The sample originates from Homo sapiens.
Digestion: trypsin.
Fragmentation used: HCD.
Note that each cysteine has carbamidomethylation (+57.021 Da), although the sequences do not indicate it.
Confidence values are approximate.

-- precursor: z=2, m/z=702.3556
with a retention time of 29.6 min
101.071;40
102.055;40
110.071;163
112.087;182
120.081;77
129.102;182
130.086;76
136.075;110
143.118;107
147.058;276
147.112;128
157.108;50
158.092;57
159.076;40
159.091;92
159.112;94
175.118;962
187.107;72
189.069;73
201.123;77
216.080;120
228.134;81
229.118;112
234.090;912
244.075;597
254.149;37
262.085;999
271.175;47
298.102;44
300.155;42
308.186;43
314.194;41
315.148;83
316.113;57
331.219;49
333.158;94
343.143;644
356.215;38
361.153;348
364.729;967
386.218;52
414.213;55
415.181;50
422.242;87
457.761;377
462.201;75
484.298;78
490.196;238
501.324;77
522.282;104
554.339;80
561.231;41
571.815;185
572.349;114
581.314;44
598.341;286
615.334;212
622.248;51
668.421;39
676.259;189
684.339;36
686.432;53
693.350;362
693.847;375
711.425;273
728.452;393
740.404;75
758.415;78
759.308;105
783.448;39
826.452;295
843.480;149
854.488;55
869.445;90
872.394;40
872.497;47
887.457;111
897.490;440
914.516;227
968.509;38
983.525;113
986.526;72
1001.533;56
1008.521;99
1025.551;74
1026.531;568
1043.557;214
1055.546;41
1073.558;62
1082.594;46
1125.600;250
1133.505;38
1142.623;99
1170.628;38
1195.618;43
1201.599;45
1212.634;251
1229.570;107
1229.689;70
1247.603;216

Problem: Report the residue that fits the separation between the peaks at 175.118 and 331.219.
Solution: The interval measures 156.101 and matches arginine (R), residue mass 156.101.

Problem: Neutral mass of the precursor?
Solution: The value is 1402.697 Da, the product of (m/z − 1.00728) and 2.

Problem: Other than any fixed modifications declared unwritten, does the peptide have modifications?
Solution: Yes. Modification entry: carbamylation on the N-terminus.

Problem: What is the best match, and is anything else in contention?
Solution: [Carbamyl]-MSVEADINGLRR
Assignment confidence: almost certain, 99%
Close rivals: n/a

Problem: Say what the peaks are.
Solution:
- 102.055: Imm-E
- 112.087: Imm-R-NH3
- 147.058: a1
- 157.108: y1-H2O
- 158.092: y1-NH3
- 159.112: internal-SV-CO
- 175.118: y1
- 187.107: internal-SV
- 201.123: internal-VE-CO
- 228.134: internal-IN
- 229.118: internal-VE
- 234.090: a2
- 244.075: b2-H2O
- 262.085: b2
- 298.102: internal-EAD-H2O
- 300.155: internal-VEA
- 314.194: y2-NH3
- 316.113: internal-EAD
- 331.219: y2
- 333.158: a3
- 343.143: b3-H2O
- 356.215: y6-NH3 2+
- 361.153: b3
- 364.729: y6 2+
- 415.181: internal-VEAD
- 422.242: y7 2+
- 457.761: y8 2+
- 462.201: a4
- 484.298: y4-NH3
- 490.196: b4
- 501.324: y4
- 522.282: y9 2+
- 561.231: b5
- 571.815: y10 2+
- 598.341: y5-NH3
- 615.334: y11 2+
- 676.259: b6
- 693.350: prec-H2O 2+
- 693.847: prec-NH3 2+
- 711.425: y6-NH3
- 728.452: y6
- 826.452: y7-NH3
- 843.480: y7
- 897.490: y8-NH3
- 914.516: y8
- 1025.551: y9-H2O
- 1026.531: y9-NH3
- 1043.557: y9
- 1125.600: y10-NH3
- 1142.623: y10
- 1212.634: y11-NH3

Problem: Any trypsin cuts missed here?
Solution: The number of missed sites is 1: after R11.

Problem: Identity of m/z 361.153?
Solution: Peak m/z 361.153 -> b3: the first 3 residues (MSV), charge 1+.

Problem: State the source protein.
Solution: Keratin, type I cytoskeletal 14 (KRT14, P02533), residues 212 to 223; number of other genes with the same peptide: 1.